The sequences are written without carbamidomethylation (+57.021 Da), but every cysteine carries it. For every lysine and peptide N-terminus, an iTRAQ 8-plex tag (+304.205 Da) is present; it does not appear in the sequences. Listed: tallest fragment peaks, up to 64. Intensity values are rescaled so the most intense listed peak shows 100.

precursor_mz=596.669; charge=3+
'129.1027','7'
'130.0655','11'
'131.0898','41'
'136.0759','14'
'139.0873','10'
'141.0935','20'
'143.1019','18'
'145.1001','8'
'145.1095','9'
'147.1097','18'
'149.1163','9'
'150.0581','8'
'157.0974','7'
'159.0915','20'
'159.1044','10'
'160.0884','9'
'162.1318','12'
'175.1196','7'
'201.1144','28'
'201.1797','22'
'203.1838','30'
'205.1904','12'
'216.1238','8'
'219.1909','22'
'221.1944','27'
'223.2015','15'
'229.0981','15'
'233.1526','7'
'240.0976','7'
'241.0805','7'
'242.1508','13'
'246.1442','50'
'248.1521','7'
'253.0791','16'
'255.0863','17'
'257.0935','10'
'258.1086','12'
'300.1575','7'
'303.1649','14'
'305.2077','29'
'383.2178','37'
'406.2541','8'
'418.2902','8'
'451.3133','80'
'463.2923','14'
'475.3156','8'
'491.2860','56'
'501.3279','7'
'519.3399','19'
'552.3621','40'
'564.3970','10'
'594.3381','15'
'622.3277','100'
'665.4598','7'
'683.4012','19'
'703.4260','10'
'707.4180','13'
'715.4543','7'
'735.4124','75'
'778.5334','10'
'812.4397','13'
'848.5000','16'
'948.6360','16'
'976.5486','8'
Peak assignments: 159.0915 is Imm-W; 305.2077 is tag ion; 451.3133 is y1; 463.2923 is a1; 491.2860 is b1; 552.3621 is y2; 594.3381 is a2; 622.3277 is b2; 683.4012 is y3; 707.4180 is a3; 735.4124 is b3; 812.4397 is y4; 848.5000 is b4; 976.5486 is b5
Ranked matches:
1. WMIIQEMTK | 99%
Modified residues: only the fixed ones | Formula: C67[13C]14H134N18[15N]2O20S2 | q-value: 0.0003 | Neutral mass: 1786.985 Da | Order not shown by the fragments: none

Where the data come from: This sample is of Sus scrofa domesticus origin. Weaned piglets were fed a control diet (1.31% lysine), a lysine-deficient diet (0.83%), or a lysine-deficient diet followed by rescue with the control level, to test whether satellite cells and the mTORC1 pathway mediate lysine-driven muscle growth. Longissimus dorsi muscle from day 28 was analysed by 8-plex iTRAQ proteomics, with the three diet groups multiplexed in each run. The digestion used trypsin. Mass spectrometer Orbitrap Fusion, fragmentation HCD.